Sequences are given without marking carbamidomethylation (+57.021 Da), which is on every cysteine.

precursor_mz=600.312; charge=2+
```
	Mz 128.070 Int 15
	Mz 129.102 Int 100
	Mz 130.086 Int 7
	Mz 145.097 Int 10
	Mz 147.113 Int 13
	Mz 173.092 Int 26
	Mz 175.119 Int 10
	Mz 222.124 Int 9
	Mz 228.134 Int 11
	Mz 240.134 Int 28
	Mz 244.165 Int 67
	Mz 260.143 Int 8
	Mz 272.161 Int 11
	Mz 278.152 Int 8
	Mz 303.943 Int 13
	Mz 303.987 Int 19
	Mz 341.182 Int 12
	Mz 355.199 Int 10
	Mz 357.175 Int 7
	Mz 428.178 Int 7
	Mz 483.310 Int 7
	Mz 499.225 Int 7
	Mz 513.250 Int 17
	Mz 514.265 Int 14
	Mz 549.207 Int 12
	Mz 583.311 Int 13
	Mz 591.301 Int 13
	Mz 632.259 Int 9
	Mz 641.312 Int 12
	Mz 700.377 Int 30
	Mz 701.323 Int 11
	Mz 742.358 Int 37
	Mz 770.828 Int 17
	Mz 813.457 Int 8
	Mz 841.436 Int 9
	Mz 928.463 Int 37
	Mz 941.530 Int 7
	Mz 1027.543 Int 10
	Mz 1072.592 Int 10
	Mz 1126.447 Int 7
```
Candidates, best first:
1) TAVSVTQGGHSR: secure, 99%
Bonds covered: 7 of 11; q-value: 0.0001; Source protein: Pre-B-cell leukemia transcription factor 2 (PBX2, P40425); Observed mass: 1198.609 Da; Residues the ladder does not order: T1-A2, G8-S11
Peaks accounted for: 244.17 = a3; 928.46 = y9; 742.36 = y7; 173.09 = b2; 513.25 = y5; 514.27 = y10 2+; 591.30 = p-H2O 2+; 341.18 = b4-H2O; 641.31 = y6; 272.16 = b3; 145.10 = a2; 175.12 = y1; 1027.54 = y10; 841.44 = y8

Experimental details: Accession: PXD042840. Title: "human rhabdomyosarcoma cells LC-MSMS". The biological material was derived from Homo sapiens. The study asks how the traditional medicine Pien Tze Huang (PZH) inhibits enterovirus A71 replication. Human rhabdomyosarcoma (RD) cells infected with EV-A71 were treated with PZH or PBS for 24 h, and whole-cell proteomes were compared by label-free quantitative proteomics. The proteins were cleaved with trypsin. MS instrument: Q Exactive HF | fragmentation: HCD.